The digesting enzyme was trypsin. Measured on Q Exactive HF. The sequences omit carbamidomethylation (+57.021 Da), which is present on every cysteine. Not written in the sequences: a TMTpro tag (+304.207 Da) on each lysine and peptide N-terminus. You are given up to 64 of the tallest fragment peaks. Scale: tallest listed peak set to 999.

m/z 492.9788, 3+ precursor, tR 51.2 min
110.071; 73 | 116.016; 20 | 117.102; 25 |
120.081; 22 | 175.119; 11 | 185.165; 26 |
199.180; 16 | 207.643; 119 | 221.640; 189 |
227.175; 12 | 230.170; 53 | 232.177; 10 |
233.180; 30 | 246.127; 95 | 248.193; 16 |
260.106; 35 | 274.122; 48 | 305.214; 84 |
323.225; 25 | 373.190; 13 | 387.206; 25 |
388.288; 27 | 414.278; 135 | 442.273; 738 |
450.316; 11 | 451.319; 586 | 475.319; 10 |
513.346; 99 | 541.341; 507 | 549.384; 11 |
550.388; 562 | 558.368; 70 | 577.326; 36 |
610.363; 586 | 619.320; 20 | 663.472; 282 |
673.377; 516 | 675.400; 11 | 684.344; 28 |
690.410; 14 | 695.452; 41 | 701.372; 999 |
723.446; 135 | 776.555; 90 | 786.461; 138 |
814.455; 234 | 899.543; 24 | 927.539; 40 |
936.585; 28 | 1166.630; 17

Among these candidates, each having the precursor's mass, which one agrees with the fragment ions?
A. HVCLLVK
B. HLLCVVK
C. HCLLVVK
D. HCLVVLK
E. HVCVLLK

A
How many b and y ions match? 11 for A, 5 for B, 5 for C, 5 for D and 7 for E.

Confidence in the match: 0.99
Peak labels: 451.32 = y1 +K, 550.39 = y2 +V, 663.47 = y3 +L, 776.56 = y4 +L, 936.59 = y5 +C, 442.27 = b1 +H, 221.64 = b1 2+, 541.34 = b2 +V, 701.37 = b3 +C, 814.46 = b4 +L, 927.54 = b5 +L, 414.28 = a1, 513.35 = a2, 673.38 = a3, 786.46 = a4, 899.54 = a5, 199.18 = internal-LL-CO, 227.18 = internal-LL, 246.13 = internal-CL-CO, 260.11 = internal-VC, 274.12 = internal-CL, 373.19 = internal-VCL, 387.21 = internal-CLL, 110.07 = Imm-H, 305.21 = whole tag